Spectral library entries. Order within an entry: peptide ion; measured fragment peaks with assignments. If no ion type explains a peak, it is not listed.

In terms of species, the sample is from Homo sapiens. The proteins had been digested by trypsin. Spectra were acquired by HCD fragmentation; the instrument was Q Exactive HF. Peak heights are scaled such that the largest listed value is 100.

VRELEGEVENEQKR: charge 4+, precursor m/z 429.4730
#1 [159.076,46] [internal EG-CO]
#2 [169.061,11] [internal EG-H2O]
#3 [175.119,43] [y1]
#4 [187.071,62] [internal EG]
#5 [193.114,12] [b3++]
#6 [201.123,38] [internal EV-CO]
#7 [211.107,6] [internal EV-H2O]
#8 [215.139,9] [internal EL-CO]
#9 [226.082,6] [internal EN-H2O]
#10 [229.118,22] [internal EV]
#11 [239.150,38] [b2-NH3]
#12 [243.134,3] [internal EL]
#13 [244.092,6] [internal EN]
#14 [256.177,25] [b2]
#15 [271.655,6] [y4-H2O++]
#16 [286.140,10] [internal GEV]
#17 [303.213,19] [y2]
#18 [329.169,7] [y5-NH3++]
#19 [337.684,25] [y5++]
#20 [357.225,32] [a3]
#21 [368.192,11] [b3-NH3]
#22 [385.220,94] [b3]
#23 [393.199,44] [y6-H2O++]
#24 [393.695,27] [y6-NH3++]
#25 [402.203,38] [y6++]
#26 [431.273,27] [y3]
#27 [451.738,67] [y7++]
#28 [470.310,51] [a4]
#29 [498.303,100] [b4]
#30 [507.254,17] [y8-H2O++]
#31 [516.261,7] [y8++]
#32 [516.759,7] [y8++ isotope]
#33 [528.274,12] [internal RELE]
#34 [535.766,6] [y9-H2O++]
#35 [536.255,3] [y9-NH3++]
#36 [539.279,6] [y13+++]
#37 [544.770,37] [y9++]
#38 [560.315,39] [y4]
#39 [599.354,12] [a5]
#40 [627.346,31] [b5]
#41 [657.331,18] [y5-NH3]
#42 [666.355,6] [b6-H2O]
#43 [674.359,78] [y5]
#44 [684.365,26] [b6]
#45 [795.398,7] [b7-H2O]
#46 [803.401,73] [y6]
#47 [813.415,17] [b7]
#48 [902.467,23] [y7]
Posterior probability: 0.99

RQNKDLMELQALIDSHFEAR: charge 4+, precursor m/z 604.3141
#1 [175.119,33] [y1]
#2 [246.156,33] [y2]
#3 [313.186,15] [internal LQA]
#4 [321.669,16] [b5++]
#5 [330.168,18] [y5++]
#6 [373.683,21] [y6++]
#7 [375.196,14] [y3]
#8 [378.211,13] [b6++]
#9 [431.194,14] [y7++]
#10 [487.735,12] [y8++]
#11 [522.266,41] [y4]
#12 [527.304,13] [b4]
#13 [544.273,20] [y9++]
#14 [564.794,10] [b9++]
#15 [565.291,11] [b9++ isotope]
#16 [579.798,25] [y10++]
#17 [634.817,16] [y11-H2O++]
#18 [635.318,33] [y11-NH3++]
#19 [642.334,40] [b5]
#20 [659.319,100] [y5]
#21 [664.345,17] [b11++]
#22 [746.367,42] [y6]
#23 [753.365,13] [y19+++]
#24 [755.408,13] [b6]
#25 [756.390,12] [y13-NH3++]
#26 [861.385,71] [y7]
#27 [886.463,10] [b7]
#28 [974.470,51] [y8]
#29 [1015.489,19] [b8]
#30 [1087.553,23] [y9]
#31 [1128.567,9] [b9]
#32 [1158.587,26] [y10]
Posterior probability: 0.99